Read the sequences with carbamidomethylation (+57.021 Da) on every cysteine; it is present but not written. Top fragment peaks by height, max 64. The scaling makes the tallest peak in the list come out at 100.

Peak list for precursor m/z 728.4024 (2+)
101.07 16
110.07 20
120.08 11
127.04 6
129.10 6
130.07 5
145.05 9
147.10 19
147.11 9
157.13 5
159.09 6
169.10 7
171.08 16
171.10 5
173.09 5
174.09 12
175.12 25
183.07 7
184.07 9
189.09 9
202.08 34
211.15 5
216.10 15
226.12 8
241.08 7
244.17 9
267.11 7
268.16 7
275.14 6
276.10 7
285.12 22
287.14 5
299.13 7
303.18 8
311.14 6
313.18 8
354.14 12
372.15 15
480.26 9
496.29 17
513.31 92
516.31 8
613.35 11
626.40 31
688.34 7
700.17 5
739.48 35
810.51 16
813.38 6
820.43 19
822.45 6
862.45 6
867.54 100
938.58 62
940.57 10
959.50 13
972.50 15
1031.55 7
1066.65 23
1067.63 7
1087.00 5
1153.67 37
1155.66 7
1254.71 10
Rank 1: NSTSQAGALLPLGAR, 99%
Molecular formula: C61H106N20O21; Bond coverage: 11 of 14; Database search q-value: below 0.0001; Taxon: Chlamydomonas reinhardtii; Neutral mass: 1454.790 Da
Identified fragments: y1 175.12, y3 303.18, y5 513.31, y6 626.40, y7 739.48, y8 810.51, y9 867.54, y10 938.58, y11 1066.65, y12 1153.67, y13 1254.71, b2 202.08, y5-NH3 496.29, b2-H2O 184.07, b3-H2O 285.12, b4-H2O 372.15, b9-NH3 813.38, a2 174.09, a3 275.14, internal ST-H2O 171.08, internal ST 189.09, internal LP 211.15, internal SQ 216.10, internal PLG 268.16, internal SQA 287.14, internal AGAL 313.18, imm(Q) 101.07

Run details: In terms of species, the sample is from Chlamydomonas reinhardtii. Conditions of this sample: strain: 21gr (CC-1690, mt+); genotype: wild type; material: cilia. Proteolysis: trypsin. Run on Q Exactive HF, fragmented with HCD.